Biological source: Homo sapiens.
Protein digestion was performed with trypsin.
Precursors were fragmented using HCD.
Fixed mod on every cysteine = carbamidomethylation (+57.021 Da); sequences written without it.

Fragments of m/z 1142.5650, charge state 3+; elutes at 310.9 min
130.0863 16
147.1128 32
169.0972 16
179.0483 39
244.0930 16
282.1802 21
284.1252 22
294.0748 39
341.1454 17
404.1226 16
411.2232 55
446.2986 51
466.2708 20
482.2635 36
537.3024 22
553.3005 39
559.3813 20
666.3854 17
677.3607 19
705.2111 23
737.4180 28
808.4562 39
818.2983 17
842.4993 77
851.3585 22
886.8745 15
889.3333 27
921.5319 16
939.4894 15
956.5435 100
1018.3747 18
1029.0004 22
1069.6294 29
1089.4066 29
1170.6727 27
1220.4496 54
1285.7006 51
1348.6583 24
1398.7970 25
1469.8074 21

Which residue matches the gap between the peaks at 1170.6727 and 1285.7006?
The residue mass of aspartate (D) is 115.0269, which matches the gap of 115.0279.

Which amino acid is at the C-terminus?
That is lysine (K).

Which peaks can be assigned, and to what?
147.1128 -> y1 +K | 446.2986 -> y4 +SLV | 559.3813 -> y5 +I | 842.4993 -> y8 +PAD | 956.5435 -> y9 +N | 1069.6294 -> y10 +L | 1170.6727 -> y11 +T | 1285.7006 -> y12 +D | 1398.7970 -> y13 +L | 1469.8074 -> y14 +A | 244.0930 -> b2 +NE | 404.1226 -> b3 +C | 705.2111 -> b6 +EGD | 818.2983 -> b7 +L | 889.3333 -> b8 +A | 1018.3747 -> b9 +E | 1089.4066 -> b10 +A | 1220.4496 -> b11 +M | 130.0863 -> y1-NH3 | 169.0972 -> PA internal | 282.1802 -> PAL internal | 284.1252 -> PAD internal | 411.2232 -> PALE internal | 482.2635 -> PALEA internal | 553.3005 -> PALEAA internal

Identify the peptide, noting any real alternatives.
NECEGDLAEAMPALEAALAALDTLNPADISLVK (99%)

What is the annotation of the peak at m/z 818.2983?
The peak at m/z 818.2983 is the ion b7, which here means the first 7 residues (NECEGDL), charge 1+.